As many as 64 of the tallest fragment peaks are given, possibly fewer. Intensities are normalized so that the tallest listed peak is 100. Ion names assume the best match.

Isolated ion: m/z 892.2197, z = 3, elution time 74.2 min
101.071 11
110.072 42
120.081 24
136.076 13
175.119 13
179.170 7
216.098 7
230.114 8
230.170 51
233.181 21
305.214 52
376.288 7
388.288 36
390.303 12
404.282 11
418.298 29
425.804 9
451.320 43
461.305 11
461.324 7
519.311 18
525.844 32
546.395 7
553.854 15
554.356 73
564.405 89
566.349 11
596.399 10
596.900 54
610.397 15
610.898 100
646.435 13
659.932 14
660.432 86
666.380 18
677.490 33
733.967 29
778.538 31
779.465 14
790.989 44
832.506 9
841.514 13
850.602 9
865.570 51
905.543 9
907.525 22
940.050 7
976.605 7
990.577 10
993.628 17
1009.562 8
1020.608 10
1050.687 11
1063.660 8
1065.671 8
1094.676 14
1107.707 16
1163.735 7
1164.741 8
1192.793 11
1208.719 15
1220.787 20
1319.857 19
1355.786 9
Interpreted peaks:
| m/z | ion |
|---|---|
| 610.898 | b_6^2 |
| 564.405 | y_2 |
| 660.432 | b_7^2 |
| 554.356 | b_5^2 |
| 305.214 | intact tag |
| 865.570 | y_5 |
| 790.989 | b_9^2 |
| 677.490 | y_3 |
| 525.844 | b_4^2 |
| 778.538 | y_4 |
| 418.298 | b_1 |
| 733.967 | b_8^2 |
| 120.081 | Imm-F |
| 1220.787 | b_6 |
| 1319.857 | b_7 |
| 993.628 | y_6 |
| 1107.707 | b_5 |
| 1208.719 | y_8 |
| 1094.676 | y_7 |
| 841.514 | b_10^2 |
| 390.303 | a_1 |
| 1192.793 | a_6 |
| 101.071 | Imm-Q |
| 1050.687 | b_4 |
| 990.577 | b_13-H2O^2 |
| 850.602 | b_2 |
| 1355.786 | y_9 |
| 905.543 | b_11^2 |
| 425.804 | b_2^2 |
| 832.506 | b_10-H2O^2 |
| 230.114 | internal TQ |
| 216.098 | internal NT |
| 546.395 | y_2-H2O |
| 461.324 | b_3^2 |
| 976.605 | y_6-NH3 |
| 940.050 | b_12-H2O^2 |
Match: [TMTpro]-IK[TMTpro]AEGIVFNTQSTIK[TMTpro]L (prob. 0.99)
Mods: a TMTpro tag on the N-terminus, a TMTpro tag on K2 and a TMTpro tag on K15 | Chemical formula: C104[13C]21H211N23[15N]6O33 | Mass error: +4.6 ppm | Intensity explained: 65% | Bonds covered: 14 of 15 | From protein: Alpha-aminoadipic semialdehyde synthase, mitochondrial (Aass, Q99K67) | Protein positions: 911-926 | Protein's organism: Mus musculus | Neutral mass: 2673.637 Da | Order not fixed by the main ion series: K15-L16

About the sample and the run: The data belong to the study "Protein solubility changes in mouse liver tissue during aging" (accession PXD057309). organism=Mus musculus. Liver fractions run on short gels, in-gel trypsin digestion, TMT 18-plex labelling, pooled, basic pH reverse-phase offline fractionation, nano C18 acidic LC-MS/MS (90 min) in data-dependent HCD mode. The peptides result from digestion with trypsin. MS2 spectra: HCD, acquired on Orbitrap Exploris 480.